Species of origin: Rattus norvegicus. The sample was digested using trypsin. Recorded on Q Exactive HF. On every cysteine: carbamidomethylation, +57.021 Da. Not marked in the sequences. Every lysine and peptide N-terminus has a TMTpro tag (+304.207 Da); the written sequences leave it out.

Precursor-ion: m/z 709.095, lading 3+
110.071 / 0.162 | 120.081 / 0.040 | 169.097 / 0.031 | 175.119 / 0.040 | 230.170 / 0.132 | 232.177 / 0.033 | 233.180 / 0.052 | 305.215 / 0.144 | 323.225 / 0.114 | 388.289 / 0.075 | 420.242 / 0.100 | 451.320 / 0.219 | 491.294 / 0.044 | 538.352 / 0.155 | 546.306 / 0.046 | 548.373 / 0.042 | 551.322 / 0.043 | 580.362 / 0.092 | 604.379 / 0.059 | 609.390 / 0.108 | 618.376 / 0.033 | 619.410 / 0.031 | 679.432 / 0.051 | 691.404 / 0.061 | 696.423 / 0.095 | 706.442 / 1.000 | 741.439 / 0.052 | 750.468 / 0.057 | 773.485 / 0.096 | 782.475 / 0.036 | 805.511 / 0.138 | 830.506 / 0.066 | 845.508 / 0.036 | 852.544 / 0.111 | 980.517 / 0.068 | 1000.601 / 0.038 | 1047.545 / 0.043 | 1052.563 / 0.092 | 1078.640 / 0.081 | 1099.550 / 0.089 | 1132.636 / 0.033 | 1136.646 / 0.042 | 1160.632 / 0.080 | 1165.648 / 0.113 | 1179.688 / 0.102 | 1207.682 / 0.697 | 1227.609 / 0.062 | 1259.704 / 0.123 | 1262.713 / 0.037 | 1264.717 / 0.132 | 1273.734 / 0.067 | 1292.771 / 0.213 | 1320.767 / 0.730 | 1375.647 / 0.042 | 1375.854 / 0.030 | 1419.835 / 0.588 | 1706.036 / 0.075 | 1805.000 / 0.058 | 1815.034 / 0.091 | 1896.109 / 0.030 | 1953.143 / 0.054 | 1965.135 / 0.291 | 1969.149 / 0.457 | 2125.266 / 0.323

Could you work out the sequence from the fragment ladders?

The precursor ion (m/z 709.095, charge 3+) has a neutral mass of 2124.263 Da.

The y series is read from the C-terminus and starts from water plus a proton (19.018):
y1 451.320: +432.302 = K(+304.21)
y2 538.352: +87.032 = S
y3 609.390: +71.038 = A
y4 706.442: +97.052 = P
y5 805.511: +99.069 = V
y 1273.734: +468.223 = a gap, not read here
y 1706.036: +432.302 = K(+304.21)
MH+ - last y ion: 419.23 = D with the terminal +304.21

b series (read from the N-terminus; start 1.007, a proton):
b1 420.242: +419.235 = D with the terminal +304.21
b2 852.544: +432.302 = K(+304.21)
b4 1078.640: +226.096 = maybe E + P; order not shown
b5 1207.682: +129.042 = E
b6 1320.767: +113.085 = L/I
b7 1419.835: +99.068 = V

Result: DK[gap 226.096]ELVPASK, incomplete where a mass is shown. Any L could be I.

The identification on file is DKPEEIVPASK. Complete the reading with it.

- PE: calculated 226.095, observed 226.096
Total: 2124.261 Da calculated, 2124.263 Da from the precursor.

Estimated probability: 99%
Peak labels: 706.44: y4, 1320.77: b6, 1207.68: b5, 1419.84: b7, 2125.27: p, 451.32: y1, 1292.77: a6, 538.35: y2, 305.22: whole tag, 805.51: y5, 852.54: b2, 609.39: y3, 1179.69: a5, 420.24: b1, 1078.64: b4, 1706.04: y10, 1273.73: y9, 169.10: internal PA